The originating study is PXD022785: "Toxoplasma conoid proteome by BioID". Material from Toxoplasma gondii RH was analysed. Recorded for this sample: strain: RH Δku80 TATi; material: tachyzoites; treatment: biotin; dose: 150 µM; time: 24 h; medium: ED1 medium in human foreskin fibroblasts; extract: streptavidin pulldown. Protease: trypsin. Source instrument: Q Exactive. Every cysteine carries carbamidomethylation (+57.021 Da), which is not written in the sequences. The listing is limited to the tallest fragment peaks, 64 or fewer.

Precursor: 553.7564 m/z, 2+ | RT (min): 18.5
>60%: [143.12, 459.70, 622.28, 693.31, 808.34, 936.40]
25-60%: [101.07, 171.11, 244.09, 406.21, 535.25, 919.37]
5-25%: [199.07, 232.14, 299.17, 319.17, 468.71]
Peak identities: 101.07 is imm Q, 143.12 is a2, 171.11 is b2, 232.14 is y2, 244.09 is QD internal, 299.17 is b3, 319.17 is y3, 406.21 is y4, 459.70 is y9-H2O²⁺, 468.71 is y9²⁺, 535.25 is y5, 622.28 is y6, 693.31 is y7, 808.34 is y8, 919.37 is y9-NH3, 936.40 is y9
Suggested sequence: AVQDASESSGR (secure, 99%)
Modifications: none; Formula: C42H71N15O20; Precursor error: -1.6 ppm; Matched intensity: 99%; Protein: Uncharacterized protein (BN1205_080810, A0A125YTG1); Species: Toxoplasma gondii; Measured neutral mass: 1105.498 Da; Stretches of unproven order: A1-V2, G10-R11